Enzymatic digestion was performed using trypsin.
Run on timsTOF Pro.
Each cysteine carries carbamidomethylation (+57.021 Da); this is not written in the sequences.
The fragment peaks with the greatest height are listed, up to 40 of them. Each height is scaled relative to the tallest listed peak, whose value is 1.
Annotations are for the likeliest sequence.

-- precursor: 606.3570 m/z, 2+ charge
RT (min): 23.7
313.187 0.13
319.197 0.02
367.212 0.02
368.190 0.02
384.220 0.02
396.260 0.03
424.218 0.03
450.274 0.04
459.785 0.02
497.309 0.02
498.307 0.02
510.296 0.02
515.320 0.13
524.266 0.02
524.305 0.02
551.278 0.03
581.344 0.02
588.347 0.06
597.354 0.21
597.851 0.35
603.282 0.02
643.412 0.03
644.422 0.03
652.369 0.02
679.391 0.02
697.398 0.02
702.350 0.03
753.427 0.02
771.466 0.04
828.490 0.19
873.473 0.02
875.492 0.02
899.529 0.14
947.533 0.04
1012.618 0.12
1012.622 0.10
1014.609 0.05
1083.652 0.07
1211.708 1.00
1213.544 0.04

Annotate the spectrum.
319.197: y3+, 515.320: y5+, 643.412: y6+, 771.466: y7+, 828.490: y8+, 899.529: y9+, 450.274: y9++, 1012.618: y10+, 1083.652: y11+, 313.187: b3+, 384.220: b4+, 697.398: b7+, 497.309: y5-H2O+, 424.218: b5-NH3+, 679.391: b7-H2O+, 947.533: b10-NH3+, 524.305: b11-H2O++, 597.354: p-H2O++, 597.851: p-NH3++, 1211.708: p+, 396.260: int(KPVA)

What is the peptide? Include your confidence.
QAIAGQKPVATK
Estimated probability: 99%

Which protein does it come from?
Large ribosomal subunit protein uL5 (rplE, B8H4E6), residues 64 to 75.

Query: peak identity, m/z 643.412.
m/z 643.412 = y6+; the last 6 residues (KPVATK), charge 1+.

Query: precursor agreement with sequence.
The calculated value is m/z 606.3590, and the resulting error is -3.2 ppm.